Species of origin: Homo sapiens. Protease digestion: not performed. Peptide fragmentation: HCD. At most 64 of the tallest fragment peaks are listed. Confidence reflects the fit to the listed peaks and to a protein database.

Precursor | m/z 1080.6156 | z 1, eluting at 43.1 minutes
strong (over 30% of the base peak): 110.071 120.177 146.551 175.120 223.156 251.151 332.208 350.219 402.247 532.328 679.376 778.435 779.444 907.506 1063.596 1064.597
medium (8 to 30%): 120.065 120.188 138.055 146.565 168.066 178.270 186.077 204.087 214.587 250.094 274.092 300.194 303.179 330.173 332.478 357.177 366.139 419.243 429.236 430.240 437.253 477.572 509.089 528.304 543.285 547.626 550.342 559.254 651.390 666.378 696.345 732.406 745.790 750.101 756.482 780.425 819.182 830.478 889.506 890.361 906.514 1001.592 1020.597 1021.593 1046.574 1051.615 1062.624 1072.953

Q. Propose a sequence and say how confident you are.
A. HIVSIEVQR, probability 99%

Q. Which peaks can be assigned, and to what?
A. 175.120 y1 +R, 303.179 y2 +Q, 402.247 y3 +V, 830.478 y7, 251.151 b2 +HI, 350.219 b3 +V, 437.253 b4 +S, 550.342 b5 +I, 679.376 b6 +E, 906.514 b8 +VQ, 419.243 b4-H2O, 532.328 b5-H2O, 223.156 a2, 1062.624 p-H2O, 1063.596 p-NH3, 300.194 internal IVS, 357.177 internal EVQ, 429.236 internal VSIE, 110.071 imm(H), 1064.597 p-NH3 iso1